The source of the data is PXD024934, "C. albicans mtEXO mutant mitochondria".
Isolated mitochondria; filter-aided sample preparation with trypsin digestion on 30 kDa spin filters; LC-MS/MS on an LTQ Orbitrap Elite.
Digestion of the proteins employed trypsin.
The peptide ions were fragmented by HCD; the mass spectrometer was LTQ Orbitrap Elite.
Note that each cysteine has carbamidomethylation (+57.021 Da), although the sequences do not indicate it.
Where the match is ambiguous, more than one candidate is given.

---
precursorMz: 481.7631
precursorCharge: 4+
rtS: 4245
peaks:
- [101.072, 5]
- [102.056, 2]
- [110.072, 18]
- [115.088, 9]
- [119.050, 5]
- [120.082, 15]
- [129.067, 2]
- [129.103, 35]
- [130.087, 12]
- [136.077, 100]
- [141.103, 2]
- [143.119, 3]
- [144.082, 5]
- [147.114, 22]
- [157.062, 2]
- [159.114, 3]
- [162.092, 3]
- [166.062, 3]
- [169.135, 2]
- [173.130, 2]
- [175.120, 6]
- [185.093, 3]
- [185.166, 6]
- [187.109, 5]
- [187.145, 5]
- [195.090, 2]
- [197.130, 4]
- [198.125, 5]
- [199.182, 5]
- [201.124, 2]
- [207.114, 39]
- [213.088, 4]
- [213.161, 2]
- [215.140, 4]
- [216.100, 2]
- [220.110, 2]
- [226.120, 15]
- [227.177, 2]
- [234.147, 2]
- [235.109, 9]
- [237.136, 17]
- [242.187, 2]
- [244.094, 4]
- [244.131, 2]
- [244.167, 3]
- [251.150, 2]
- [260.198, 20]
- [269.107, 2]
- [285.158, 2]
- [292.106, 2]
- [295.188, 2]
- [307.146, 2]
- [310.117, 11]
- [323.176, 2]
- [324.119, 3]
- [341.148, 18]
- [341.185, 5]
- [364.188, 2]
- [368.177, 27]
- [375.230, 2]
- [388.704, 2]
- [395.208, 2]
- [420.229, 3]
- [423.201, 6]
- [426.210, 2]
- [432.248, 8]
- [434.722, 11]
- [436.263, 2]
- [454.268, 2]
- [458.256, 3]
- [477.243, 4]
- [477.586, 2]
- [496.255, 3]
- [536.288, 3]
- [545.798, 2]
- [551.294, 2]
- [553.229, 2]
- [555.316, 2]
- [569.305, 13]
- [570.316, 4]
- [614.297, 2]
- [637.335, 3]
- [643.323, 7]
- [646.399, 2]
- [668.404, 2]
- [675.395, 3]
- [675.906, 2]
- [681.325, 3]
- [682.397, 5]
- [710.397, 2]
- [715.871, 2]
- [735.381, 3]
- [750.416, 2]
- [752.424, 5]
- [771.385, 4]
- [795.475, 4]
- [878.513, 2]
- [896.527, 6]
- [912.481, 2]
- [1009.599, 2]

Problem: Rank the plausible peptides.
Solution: YAPQDPDKLTLIHGDLK
Assignment confidence: 99%

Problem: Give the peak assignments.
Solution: 136.077 imm Y, 207.114 a2, 129.103 y1-18, 147.114 y1, 260.198 y2, 341.148 int(PQD), 110.072 imm H, 226.120 int(PQ), 569.305 y5, 130.087 y1-17, 310.117 int(HGD), 235.109 b2, 432.248 y4, 896.527 y8, 423.201 int(IHGD), 187.145 int(LT-28), 682.397 y6, 101.072 imm Q, 199.182 int(LI-28), 198.125 int(PQ-28), 341.185 int(PDK), 215.140 int(LT), 244.094 int(QD), 795.475 y7, 213.088 int(DP), 197.130 int(LT-18), 185.093 int(DP-28), 675.395 y12^2, 681.325 int(PQDPDK), 242.187 y2-18, 553.229 int(PQDPD), 454.268 int(PDKL), 1009.599 y9, 244.131 int(DK), 251.150 int(IH), 195.090 int(HG), 555.316 int(PDKLT), 227.177 int(LI), 285.158 y5^2, 375.230 y3, 878.513 y8-18, 216.100 int(QD-28), 551.294 y5-18, 668.404 int(PDKLTL)

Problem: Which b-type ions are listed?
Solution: b2.